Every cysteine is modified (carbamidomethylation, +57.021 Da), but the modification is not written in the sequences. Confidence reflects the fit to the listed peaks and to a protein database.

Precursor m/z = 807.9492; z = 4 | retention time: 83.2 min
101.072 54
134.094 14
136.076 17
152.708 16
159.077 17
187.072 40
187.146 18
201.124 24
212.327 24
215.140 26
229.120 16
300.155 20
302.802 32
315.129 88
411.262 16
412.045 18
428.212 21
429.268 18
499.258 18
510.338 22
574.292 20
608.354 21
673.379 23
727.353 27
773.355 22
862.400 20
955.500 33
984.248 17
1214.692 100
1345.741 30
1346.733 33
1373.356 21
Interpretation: DAQIADILSTAGTVVTITIMPAFIFEHIIK
Confidence in the match: probable, 90%
Could also be: n/a
Molecular formula: C149H242N34O43S; Mass error: +5.0 ppm; Matched intensity: 67%; Bonds covered: 9 of 29; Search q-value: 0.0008; Source protein: Syntenin-1 (Sdcbp, Q9JI92); Species: Rattus norvegicus; Measured neutral mass: 3227.768 Da; Order not shown by the fragments: D1-A2, D6-I7, L8-I19, P21-E26, I28-K30
Explained peaks:
  1214.692 y10
  315.129 b3
  101.072 Imm-Q
  187.072 b2
  1346.733 y11 M+1
  1345.741 y11
  727.353 b7
  215.140 internal TI
  201.124 internal LS
  673.379 y11++
  510.338 y4
  428.212 b4
  300.155 internal IAD
  187.146 y3++
  499.258 b5
  429.268 internal TITI
  159.077 a2
  229.120 internal DI

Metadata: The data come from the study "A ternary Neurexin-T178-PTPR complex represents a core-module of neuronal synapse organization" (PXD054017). The study's record names Mus musculus and Rattus norvegicus. Enzyme used for proteolysis: trypsin. Fragmented by HCD.